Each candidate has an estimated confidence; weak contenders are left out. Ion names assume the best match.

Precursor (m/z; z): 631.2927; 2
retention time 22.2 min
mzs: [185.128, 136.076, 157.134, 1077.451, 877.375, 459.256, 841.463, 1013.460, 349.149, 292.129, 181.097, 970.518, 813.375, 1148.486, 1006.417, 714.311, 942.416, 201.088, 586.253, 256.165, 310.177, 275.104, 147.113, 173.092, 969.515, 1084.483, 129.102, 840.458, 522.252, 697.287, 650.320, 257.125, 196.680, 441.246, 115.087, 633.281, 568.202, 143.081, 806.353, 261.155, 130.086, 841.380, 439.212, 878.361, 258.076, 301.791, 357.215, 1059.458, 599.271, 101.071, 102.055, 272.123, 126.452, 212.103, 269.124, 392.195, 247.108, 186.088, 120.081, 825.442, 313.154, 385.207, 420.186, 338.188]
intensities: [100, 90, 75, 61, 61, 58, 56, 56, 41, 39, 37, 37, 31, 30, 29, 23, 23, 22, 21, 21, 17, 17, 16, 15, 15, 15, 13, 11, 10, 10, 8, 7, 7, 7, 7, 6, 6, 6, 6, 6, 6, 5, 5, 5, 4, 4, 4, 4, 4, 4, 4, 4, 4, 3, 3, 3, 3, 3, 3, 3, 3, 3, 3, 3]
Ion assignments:
  101.071 Q immonium
  102.055 E immonium
  115.087 internal AA-CO
  129.102 y1-H2O
  130.086 y1-NH3
  136.076 Y immonium
  143.081 internal AA
  147.113 y1
  157.134 a2
  173.092 internal AE-CO
  185.128 b2
  201.088 internal AE
  256.165 b3
  272.123 internal AAE
  292.129 internal YQ
  310.177 y2
  349.149 y5-NH3²⁺
  357.215 a4
  385.207 b4
  522.252 y4-CH4SO
  568.202 internal EYQM[+15.9949]
  586.253 y4
  697.287 y5-NH3
  714.311 y5
  813.375 y6-CH4SO
  877.375 y6
  942.416 y7-CH4SO
  1006.417 y7
  1013.460 y8-CH4SO
  1077.451 y8
  1148.486 y9
Proposed peptides: {"LAAEYQM[+15.9949]EYK": 0.99}
Mods: oxidation on M7; Formula: C56H84N12O19S; Monoisotopic mass: 1260.5696 Da; Precursor mass error: +1.0 ppm; Explained intensity: 70%; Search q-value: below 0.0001; Taxon: Sordaria macrospora; Residues whose order the peaks leave open: M7-E8

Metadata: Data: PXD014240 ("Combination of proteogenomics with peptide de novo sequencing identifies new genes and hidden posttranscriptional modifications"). The sample material stems from Sordaria macrospora. Conditions of this sample: strain: R19027 (wild type); genotype: wild type; genome: PRJNA391581; material: mycelium; time: 7 days; medium: BMM liquid medium; method: trypsin digestion, pH 8. Digestion protease: trypsin.